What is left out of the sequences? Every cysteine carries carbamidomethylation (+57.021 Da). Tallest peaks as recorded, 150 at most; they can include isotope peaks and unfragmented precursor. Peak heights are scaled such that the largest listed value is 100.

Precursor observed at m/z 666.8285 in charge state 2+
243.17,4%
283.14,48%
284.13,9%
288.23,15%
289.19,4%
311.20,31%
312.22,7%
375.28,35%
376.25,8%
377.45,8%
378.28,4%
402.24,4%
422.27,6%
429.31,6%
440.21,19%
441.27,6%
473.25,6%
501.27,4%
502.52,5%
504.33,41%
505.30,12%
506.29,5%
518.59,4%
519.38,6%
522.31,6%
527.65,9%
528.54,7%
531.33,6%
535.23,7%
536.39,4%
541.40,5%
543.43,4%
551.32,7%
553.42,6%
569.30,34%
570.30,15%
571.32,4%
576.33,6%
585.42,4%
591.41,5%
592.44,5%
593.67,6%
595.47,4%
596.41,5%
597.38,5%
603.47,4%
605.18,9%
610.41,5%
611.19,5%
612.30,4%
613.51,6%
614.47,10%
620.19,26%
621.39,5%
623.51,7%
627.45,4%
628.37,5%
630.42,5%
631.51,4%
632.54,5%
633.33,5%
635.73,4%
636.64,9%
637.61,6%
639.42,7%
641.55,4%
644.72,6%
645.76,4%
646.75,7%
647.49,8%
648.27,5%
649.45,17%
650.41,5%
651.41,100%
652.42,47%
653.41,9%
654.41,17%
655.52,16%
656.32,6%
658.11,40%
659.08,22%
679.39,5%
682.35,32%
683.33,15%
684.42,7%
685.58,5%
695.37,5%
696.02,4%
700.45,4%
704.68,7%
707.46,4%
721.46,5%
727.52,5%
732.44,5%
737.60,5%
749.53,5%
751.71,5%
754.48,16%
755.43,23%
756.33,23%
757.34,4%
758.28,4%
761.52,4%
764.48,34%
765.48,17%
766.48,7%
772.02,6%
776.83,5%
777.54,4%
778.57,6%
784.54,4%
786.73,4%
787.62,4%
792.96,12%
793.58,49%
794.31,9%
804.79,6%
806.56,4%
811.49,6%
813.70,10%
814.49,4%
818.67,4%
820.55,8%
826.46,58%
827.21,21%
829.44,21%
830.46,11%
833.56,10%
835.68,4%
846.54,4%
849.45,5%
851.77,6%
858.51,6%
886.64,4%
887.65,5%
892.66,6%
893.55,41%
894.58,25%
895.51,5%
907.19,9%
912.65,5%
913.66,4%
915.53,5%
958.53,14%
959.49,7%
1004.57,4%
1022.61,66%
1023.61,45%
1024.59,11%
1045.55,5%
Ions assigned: 288.23 is y2 +LR; 375.28 is y3 +S; 504.33 is y4 +E; 651.41 is y5 +F; 764.48 is y6 +I; 893.55 is y7 +E; 1022.61 is y8 +E; 311.20 is b2 +FY; 440.21 is b3 +E; 569.30 is b4 +E; 682.35 is b5 +I; 829.44 is b6 +F; 958.53 is b7 +E; 1045.55 is b8 +S; 1004.57 is y8-H2O; 422.27 is b3-H2O; 551.32 is b4-H2O; 283.14 is a2; 654.41 is a5; 658.11 is p-H2O^2+; 376.25 is y3 isotope; 441.27 is b3 isotope; 505.30 is y4 isotope; 570.30 is b4 isotope; 652.42 is y5 isotope; 683.33 is b5 isotope; 765.48 is y6 isotope; 830.46 is b6 isotope; 894.58 is y7 isotope; 959.49 is b7 isotope; 1023.61 is y8 isotope
Candidate peptides:
1) FYEEIFESLR	confident
Modifications: none
Molecular formula: C63H89N13O19
Calculated mass: 1331.6398 Da
Backbone bonds with an ion: 7 of 9
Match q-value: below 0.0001
Protein: Alpha-ketoglutarate decarboxylase (kgd, U1F1W3)
Measured neutral mass: 1331.642 Da
Residues the ladder does not order: F1-Y2, L9-R10

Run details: The sample analysed here came from Cutibacterium granulosum DSM 20700. Digestion enzyme: trypsin. Setup: Orbitrap Fusion Lumos, CID. Fragment masses are of low resolution, good to about 0.5 m/z.